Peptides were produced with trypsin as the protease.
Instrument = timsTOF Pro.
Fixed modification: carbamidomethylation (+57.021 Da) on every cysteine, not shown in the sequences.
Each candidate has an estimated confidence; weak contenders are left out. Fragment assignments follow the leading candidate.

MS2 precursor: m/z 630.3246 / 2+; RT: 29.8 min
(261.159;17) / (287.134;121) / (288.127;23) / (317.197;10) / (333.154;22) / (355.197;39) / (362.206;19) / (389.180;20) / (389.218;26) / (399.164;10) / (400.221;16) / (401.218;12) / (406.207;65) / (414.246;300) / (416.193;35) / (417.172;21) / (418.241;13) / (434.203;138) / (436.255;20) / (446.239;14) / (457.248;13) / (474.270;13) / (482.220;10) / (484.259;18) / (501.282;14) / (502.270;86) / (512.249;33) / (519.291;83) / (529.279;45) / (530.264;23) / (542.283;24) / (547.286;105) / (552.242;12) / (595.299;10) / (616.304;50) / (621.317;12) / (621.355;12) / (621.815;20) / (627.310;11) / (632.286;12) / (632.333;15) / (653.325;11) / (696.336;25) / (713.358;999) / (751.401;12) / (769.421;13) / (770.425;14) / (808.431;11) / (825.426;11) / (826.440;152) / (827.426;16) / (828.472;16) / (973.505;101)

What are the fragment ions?
y7+ at 713.358 | y4+ at 414.246 | y8+ at 826.440 | b4+ at 434.203 | b3+ at 287.134 | b5+ at 547.286 | y9+ at 973.505 | a5+ at 519.291 | a4+ at 406.207 | y6+ at 616.304 | y5+ at 529.279 | b4-H2O+ at 416.193 | y5-NH3+ at 512.249 | internal-QFL at 389.218 | y7-NH3+ at 696.336 | y10-H2O++ at 542.283 | b5-NH3+ at 530.264 | internal-GQF at 333.154 | b4-NH3+ at 417.172 | precursor-NH3++ at 621.815 | internal-FL at 261.159 | internal-GQFL at 446.239 | precursor-H2O++ at 621.317 | b6-NH3+ at 627.310 | y8-H2O+ at 808.431 | y3+ at 317.197

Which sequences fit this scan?
1) TGQFLPSDPAAR | 99%

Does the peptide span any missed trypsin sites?
No.